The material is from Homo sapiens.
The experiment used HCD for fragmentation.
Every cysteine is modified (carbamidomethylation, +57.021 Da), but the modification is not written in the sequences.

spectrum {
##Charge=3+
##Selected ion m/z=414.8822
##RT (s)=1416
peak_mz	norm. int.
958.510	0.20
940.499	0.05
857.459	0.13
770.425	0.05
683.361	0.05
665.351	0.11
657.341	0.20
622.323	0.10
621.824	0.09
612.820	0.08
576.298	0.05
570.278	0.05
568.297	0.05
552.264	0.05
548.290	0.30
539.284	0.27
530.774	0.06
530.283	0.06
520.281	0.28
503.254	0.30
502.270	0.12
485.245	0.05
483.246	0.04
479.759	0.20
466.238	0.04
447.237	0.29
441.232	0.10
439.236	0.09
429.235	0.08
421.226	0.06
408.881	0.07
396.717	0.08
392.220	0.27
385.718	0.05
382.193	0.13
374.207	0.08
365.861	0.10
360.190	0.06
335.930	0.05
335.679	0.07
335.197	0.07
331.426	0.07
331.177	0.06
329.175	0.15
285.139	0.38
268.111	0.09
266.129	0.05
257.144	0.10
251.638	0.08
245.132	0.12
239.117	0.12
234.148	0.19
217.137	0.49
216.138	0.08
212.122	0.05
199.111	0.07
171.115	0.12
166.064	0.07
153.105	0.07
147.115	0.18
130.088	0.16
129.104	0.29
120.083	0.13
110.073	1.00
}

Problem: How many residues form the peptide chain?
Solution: Length: 11 residues.

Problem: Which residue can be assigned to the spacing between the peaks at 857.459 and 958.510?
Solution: The difference is 101.051, which corresponds to threonine (T), residue mass 101.048.

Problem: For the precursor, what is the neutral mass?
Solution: Taking the proton mass 1.00728 off the m/z and then multiplying by 3 gives 1241.625 Da.

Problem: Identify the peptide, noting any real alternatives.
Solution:
  FHTSLHQGTSK, 0.99

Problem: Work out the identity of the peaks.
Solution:
immonium H 110.073
immonium F 120.083
y1-H2O 129.104
y1-NH3 130.088
y1 147.115
y2-H2O 216.138
y2 234.148
internal-HT 239.117
y5-H2O++ 251.638
a2 257.144
internal-HQ 266.129
b2 285.139
y6++ 329.175
y3 335.197
y10+++ 365.861
y4-H2O 374.207
y7++ 385.718
y4 392.220
p-H2O+++ 408.881
y8++ 429.235
internal-HTSL 439.236
y9++ 479.759
y5-H2O 502.270
y5-NH3 503.254
y5 520.281
y10-H2O++ 539.284
y10++ 548.290
b5-H2O 568.297
p++ 621.824
p++ isotope 622.323
y6 657.341
y7 770.425
y8 857.459
y9-H2O 940.499
y9 958.510